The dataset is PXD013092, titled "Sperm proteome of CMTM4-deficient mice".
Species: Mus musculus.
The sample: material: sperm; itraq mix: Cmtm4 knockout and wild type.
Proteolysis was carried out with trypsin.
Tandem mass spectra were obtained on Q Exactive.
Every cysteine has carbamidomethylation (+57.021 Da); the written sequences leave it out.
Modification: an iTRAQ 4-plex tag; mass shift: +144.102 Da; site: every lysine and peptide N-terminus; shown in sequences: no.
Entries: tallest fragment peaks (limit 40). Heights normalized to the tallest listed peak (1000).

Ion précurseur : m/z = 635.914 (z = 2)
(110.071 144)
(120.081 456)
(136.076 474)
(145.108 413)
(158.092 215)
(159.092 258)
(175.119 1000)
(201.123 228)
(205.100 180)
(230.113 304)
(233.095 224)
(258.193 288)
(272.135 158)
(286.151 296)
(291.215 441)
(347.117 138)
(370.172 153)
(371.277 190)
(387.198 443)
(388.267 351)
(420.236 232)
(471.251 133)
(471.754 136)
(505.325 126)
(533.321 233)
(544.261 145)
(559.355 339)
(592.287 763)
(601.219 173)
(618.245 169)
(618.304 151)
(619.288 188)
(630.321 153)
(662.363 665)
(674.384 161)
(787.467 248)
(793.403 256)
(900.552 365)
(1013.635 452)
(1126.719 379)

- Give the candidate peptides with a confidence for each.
  IILLDLTGIR (confidence 0.99)

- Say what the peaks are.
  tag ion 145.108, y1-NH3 158.092, y1 175.119, b1 258.193, b2 371.277, y5 559.355, y6 674.384, y7 787.467, y8 900.552, y9 1013.635

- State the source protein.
  Dynein axonemal heavy chain 12 (Dnah12, Q3V0Q1), residues 225 to 234.

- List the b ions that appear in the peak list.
  b1 and b2.

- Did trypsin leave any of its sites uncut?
  No missed cleavages.